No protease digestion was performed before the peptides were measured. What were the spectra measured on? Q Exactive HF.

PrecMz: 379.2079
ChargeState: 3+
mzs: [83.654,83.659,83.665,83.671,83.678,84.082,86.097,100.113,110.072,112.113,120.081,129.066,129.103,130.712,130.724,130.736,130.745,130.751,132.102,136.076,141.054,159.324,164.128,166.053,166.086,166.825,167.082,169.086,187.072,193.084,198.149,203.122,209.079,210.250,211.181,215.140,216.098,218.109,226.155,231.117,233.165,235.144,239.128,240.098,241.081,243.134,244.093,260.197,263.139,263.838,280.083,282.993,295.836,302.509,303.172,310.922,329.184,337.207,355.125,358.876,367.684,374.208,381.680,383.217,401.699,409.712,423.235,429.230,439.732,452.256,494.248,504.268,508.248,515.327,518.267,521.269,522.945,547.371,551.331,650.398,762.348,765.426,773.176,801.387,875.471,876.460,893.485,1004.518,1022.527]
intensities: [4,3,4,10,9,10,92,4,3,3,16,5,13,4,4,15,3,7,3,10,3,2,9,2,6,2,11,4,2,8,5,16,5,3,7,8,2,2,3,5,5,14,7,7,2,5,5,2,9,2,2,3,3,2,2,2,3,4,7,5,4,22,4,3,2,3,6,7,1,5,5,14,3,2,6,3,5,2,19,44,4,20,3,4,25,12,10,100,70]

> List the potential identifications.
IEQDVKRTF
Probability: 0.99
Other contenders: none found

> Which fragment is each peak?
y8-H2O = 1004.518 | imm. L/I = 86.097 | y8 = 1022.527 | y5 = 650.398 | y7-H2O = 875.471 | y6-H2O 2+ = 374.208 | y6 = 765.426 | y4 = 551.331 | imm. F = 120.081 | y7-NH3 = 876.460 | imm. K-NH3 = 84.082 | y7 = 893.485 | a2 = 215.140 | y3 = 423.235 | y1 = 166.086 | b2 = 243.134 | internal-QD = 244.093 | y6 2+ = 383.217 | internal-QD-CO = 216.098